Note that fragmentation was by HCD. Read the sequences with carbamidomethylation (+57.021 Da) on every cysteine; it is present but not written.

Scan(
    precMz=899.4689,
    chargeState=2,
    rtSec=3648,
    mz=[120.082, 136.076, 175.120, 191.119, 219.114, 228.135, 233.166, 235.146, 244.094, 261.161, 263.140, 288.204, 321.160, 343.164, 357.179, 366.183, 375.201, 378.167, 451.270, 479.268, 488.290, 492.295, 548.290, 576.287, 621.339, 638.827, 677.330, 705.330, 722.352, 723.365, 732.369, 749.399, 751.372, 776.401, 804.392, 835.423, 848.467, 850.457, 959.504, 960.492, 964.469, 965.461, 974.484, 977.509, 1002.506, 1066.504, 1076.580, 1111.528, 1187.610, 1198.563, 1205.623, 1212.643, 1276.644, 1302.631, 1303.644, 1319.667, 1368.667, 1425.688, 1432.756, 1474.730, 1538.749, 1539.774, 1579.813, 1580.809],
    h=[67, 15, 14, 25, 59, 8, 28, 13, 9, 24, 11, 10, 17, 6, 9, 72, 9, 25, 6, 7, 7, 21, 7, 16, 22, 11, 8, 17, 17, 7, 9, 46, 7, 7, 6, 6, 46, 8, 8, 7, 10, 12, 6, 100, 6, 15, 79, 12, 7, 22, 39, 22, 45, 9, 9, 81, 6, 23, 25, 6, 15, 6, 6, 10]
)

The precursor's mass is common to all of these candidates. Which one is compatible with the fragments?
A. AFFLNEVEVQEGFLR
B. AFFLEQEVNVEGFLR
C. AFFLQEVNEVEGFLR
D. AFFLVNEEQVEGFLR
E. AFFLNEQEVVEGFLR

A = AFFLNEVEVQEGFLR.

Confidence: very strong, 99%
Fragment matches: 175.120 -> y1 | 288.204 -> y2 | 492.295 -> y4 | 621.339 -> y5 | 749.399 -> y6 | 848.467 -> y7 | 977.509 -> y8 | 1076.580 -> y9 | 1205.623 -> y10 | 1319.667 -> y11 | 1432.756 -> y12 | 1579.813 -> y13 | 219.114 -> b2 | 366.183 -> b3 | 479.268 -> b4 | 722.352 -> b6 | 732.369 -> y6-NH3 | 959.504 -> y8-H2O | 960.492 -> y8-NH3 | 1187.610 -> y10-H2O | 1302.631 -> y11-NH3 | 576.287 -> b5-NH3 | 705.330 -> b6-NH3 | 804.392 -> b7-NH3 | 191.119 -> a2 | 451.270 -> a4 | 228.135 -> internal LN | 233.166 -> internal FL-CO | 244.094 -> internal NE | 261.161 -> internal FL | 343.164 -> internal NEV | 357.179 -> internal LNE | 120.082 -> immonium F | 1303.644 -> y11-NH3 M+1 | 1580.809 -> y13 M+1